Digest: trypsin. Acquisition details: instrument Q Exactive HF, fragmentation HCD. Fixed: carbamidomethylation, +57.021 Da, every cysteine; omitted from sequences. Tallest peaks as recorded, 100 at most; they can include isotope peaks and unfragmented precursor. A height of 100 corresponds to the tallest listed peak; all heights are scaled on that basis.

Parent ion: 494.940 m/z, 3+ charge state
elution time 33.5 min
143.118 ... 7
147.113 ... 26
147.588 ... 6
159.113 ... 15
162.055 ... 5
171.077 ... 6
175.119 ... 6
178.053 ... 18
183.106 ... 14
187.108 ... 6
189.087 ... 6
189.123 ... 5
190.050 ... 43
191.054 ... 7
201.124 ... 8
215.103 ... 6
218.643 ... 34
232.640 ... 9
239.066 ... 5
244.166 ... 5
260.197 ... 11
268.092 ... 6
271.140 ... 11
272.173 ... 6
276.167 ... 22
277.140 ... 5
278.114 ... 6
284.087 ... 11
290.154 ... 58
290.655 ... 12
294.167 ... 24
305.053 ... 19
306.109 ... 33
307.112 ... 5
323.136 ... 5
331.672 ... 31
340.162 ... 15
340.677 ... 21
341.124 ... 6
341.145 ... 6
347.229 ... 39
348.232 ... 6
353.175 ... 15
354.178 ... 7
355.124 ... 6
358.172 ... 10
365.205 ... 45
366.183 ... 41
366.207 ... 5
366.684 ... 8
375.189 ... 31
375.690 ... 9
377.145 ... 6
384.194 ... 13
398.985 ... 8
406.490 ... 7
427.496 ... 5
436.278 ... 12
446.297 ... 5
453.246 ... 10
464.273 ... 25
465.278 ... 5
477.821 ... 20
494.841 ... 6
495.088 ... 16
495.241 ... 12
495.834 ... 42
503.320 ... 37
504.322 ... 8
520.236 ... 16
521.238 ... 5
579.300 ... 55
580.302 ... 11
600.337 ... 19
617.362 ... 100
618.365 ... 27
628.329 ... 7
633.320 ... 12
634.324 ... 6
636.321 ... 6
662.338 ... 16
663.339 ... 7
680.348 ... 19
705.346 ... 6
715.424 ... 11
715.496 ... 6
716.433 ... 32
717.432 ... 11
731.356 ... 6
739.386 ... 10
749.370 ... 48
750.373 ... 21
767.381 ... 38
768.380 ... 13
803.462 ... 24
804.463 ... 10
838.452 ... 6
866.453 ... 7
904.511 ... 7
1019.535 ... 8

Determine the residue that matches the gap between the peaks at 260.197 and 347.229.
The peaks are 87.032 apart, matching serine (S) with residue mass 87.032.

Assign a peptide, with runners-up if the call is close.
RHAVDTSVNGVSIK [firm, 99%]

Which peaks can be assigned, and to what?
  147.113 y1
  260.197 y2
  347.229 y3
  446.297 y4
  503.320 y5
  617.362 y6
  716.433 y7
  803.462 y8
  904.511 y9
  1019.535 y10
  294.167 b2
  147.588 b2++
  365.205 b3
  183.106 b3++
  464.273 b4
  232.640 b4++
  579.300 b5
  290.154 b5++
  680.348 b6
  340.677 b6++
  767.381 b7
  384.194 b7++
  866.453 b8
  600.337 y6-NH3
  277.140 b2-NH3
  662.338 b6-H2O
  331.672 b6-H2O++
  749.370 b7-H2O
  375.189 b7-H2O++
  436.278 a4
  739.386 a7
  838.452 a8
  159.113 internal SV-CO
  171.077 internal TS-H2O
  187.108 internal SV
  189.087 internal TS
  201.124 internal SI
  215.103 internal VD
  271.140 internal VNG
  358.172 internal SVNG
  290.655 b5++ 13C
  348.232 y3 13C
  366.207 b3 13C
  375.690 b7-H2O++ 13C
  465.278 b4 13C
  504.322 y5 13C
  580.302 b5 13C
  618.365 y6 13C
  663.339 b6-H2O 13C
  717.432 y7 13C
  750.373 b7-H2O 13C
  768.380 b7 13C
  804.463 y8 13C